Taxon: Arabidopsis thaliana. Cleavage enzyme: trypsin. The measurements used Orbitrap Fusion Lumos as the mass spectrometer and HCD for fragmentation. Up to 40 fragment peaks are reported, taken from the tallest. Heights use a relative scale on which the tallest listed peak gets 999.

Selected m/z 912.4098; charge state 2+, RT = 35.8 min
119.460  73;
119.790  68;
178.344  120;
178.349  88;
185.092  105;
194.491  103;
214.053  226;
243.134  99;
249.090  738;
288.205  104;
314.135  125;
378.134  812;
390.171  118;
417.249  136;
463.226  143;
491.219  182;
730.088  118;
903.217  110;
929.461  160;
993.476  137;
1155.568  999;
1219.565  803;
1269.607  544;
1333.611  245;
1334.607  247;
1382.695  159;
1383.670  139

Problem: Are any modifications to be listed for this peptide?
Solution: Yes. Modification(s): oxidation on M2 and oxidation on M11.

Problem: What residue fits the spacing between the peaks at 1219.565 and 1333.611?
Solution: The gap comes to 114.046. The residue that fits is asparagine (N), residue mass 114.043.

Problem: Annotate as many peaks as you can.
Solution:
y(2)	288.205
y(3)	417.249
y(8)	993.476
y(10)	1219.565
y(11)	1333.611
b(2)	249.090
b(3)	378.134
b(4)	491.219
y(10)-CH4SO	1155.568
y(11)-CH4SO	1269.607
y(12)-CH4SO	1382.695
b(2)-CH4SO	185.092
b(3)-CH4SO	314.135
a(4)	463.226
internal EI	243.134
internal M[Oxidation]EI	390.171
y(11) isotope	1334.607

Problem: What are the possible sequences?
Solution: TM[Oxidation]EINPENSIM[Oxidation]DELR
Reliability: 99%
Next best: none

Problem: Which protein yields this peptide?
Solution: Heat shock protein 90-2 (HSP90-2, P55737), residues 604 to 618 (other genes whose proteins hold it: 11).

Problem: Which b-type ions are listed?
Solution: b2, b3 and b4.

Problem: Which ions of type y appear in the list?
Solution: y2, y3, y8, y10 and y11.

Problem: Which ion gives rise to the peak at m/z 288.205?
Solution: You are looking at y(2) at m/z 288.205, which corresponds to the last 2 residues (LR), charge 1+.